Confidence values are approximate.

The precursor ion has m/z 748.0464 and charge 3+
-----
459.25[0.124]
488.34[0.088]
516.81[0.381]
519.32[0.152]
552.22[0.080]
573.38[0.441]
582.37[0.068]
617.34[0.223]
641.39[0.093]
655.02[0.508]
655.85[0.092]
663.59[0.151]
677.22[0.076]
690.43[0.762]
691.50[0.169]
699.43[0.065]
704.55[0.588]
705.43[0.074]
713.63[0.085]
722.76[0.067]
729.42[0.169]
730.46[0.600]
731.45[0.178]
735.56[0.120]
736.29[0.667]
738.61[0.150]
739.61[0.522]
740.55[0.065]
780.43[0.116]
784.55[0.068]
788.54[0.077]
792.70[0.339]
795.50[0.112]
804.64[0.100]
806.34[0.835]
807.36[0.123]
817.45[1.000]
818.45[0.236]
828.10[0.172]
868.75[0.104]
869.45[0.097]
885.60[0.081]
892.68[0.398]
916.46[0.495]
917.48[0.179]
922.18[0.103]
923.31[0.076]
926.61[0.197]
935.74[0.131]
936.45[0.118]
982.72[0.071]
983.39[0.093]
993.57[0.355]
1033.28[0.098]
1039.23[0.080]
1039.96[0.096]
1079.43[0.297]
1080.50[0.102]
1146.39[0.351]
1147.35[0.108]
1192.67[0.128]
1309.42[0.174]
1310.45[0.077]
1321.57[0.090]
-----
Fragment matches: 488.34 (y4), 617.34 (y5 +E), 730.46 (y6 +L), 817.45 (y7 +S), 916.46 (y8 +V), 1192.67 (y10 +LY), 722.76 (y12^2+ +HD), 892.68 (y15^2+ +PIE), 936.45 (y16^2+ +S), 993.57 (y17^2+ +D), 582.37 (b10^2+), 780.43 (b7-H2O), 516.81 (b9-H2O^2+), 573.38 (b10-H2O^2+), 704.55 (b12-H2O^2+), 926.61 (b16-H2O^2+), 731.45 (y6 M+1), 818.45 (y7 M+1), 917.48 (y8 M+1)
Sequences that fit:
- QQDSPIEHDLYVSLEDILK (firm)
PTMs: none; Molecular formula: C99H156N24O35; Share of listed intensity explained: 42%; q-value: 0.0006; From protein: J domain-containing protein (BEMITA_LOCUS10413, A0A9P0AD20); Position in protein: 168-186; Species: Bemisia tabaci; Observed mass: 2241.117 Da; Stretches of unproven order: P5-E7, H8-D9, D16-K19

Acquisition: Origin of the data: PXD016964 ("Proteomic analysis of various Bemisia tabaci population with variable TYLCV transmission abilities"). Organism: Bemisia tabaci. Recorded for this sample: material: whole adult insects; medium: cotton seedlings. The protease here was trypsin. Spectrometer: LTQ Orbitrap Velos. Fragment masses are of low resolution, good to about 0.5 m/z.